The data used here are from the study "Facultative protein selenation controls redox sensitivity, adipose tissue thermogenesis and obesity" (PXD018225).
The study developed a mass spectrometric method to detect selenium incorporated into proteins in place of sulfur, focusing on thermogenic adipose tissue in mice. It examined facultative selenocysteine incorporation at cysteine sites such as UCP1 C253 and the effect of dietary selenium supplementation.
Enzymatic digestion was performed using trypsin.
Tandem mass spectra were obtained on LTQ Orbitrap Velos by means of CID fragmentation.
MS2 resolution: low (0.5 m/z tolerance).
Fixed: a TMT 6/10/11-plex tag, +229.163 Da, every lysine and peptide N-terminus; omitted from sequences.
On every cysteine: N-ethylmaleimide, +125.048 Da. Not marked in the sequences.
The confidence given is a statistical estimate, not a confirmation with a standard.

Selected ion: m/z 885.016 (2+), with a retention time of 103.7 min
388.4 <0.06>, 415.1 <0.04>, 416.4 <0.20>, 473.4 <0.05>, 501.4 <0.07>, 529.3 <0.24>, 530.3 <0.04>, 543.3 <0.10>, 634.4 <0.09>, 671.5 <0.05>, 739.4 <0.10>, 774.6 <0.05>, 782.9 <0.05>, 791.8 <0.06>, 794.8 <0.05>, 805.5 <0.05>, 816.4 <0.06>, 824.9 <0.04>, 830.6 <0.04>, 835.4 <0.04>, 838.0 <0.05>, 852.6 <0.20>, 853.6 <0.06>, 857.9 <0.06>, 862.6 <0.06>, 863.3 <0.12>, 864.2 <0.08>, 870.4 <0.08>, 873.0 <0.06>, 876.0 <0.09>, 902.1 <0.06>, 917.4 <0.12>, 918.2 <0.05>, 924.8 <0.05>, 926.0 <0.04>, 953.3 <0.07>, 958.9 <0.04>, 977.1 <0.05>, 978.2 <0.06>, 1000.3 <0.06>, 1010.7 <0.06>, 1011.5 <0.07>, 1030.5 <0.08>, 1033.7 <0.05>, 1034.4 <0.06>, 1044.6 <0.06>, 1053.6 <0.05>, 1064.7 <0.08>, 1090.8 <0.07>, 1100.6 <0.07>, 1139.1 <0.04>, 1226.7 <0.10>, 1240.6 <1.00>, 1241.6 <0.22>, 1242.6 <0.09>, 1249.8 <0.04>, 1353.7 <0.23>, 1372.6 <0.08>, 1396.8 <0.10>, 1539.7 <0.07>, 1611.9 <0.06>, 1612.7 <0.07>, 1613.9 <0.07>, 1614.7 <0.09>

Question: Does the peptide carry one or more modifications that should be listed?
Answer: Modifications to report: none.

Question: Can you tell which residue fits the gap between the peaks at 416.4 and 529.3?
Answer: The separation is 112.9, consistent with leucine or isoleucine (L/I) at residue mass 113.1.

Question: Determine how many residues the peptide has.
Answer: Peptide length = 14 residues.

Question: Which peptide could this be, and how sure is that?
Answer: WLPLITGSEGLPTR
Confidence: firm
Close rivals: none close

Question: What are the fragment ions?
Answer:
a1	388.4
b1	416.4
a2	501.4
b2	529.3
b2 13C	530.3
y5	543.3
b4	739.4
y8	816.4
b5	852.6
b5 13C	853.6
prec-H2O++	876.0
y9	917.4
b7	1010.7
y10	1030.5
b9	1226.7
y12	1240.6
y12 13C	1241.6
y13	1353.7
b11	1396.8